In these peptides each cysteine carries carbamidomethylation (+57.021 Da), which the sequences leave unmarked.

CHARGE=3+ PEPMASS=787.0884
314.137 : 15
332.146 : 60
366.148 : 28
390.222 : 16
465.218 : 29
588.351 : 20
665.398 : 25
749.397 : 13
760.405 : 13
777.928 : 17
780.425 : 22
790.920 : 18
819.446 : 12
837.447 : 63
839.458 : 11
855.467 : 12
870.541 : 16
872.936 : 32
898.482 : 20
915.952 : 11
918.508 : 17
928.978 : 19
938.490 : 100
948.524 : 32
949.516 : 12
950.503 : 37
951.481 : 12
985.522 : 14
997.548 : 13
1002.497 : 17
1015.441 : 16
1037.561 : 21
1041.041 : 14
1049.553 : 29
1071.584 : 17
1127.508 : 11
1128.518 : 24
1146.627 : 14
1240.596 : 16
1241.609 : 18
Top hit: SMFVVSKPEFGLVTGDILTYR 0.90
Elemental formula: C109H171N25O31S; Monoisotopic mass: 2358.2294 Da; Precursor error: +5.9 ppm; Backbone bonds with an ion: 9 of 20; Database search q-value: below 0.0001; Observed mass: 2358.243 Da
Ions assigned: 938.49 (y8), 837.45 (y7), 465.22 (b4), 366.15 (b3), 665.40 (y5), 780.43 (y6), 1037.56 (y9), 898.48 (y16(2+)), 790.92 (y14(2+)), 997.55 (y18(2+))

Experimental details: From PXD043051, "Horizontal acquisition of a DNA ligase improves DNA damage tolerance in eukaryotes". The sample derives from Adineta vaga. Sample conditions: material: whole animal soluble protein extract. The protease used was trypsin. Run on timsTOF Pro.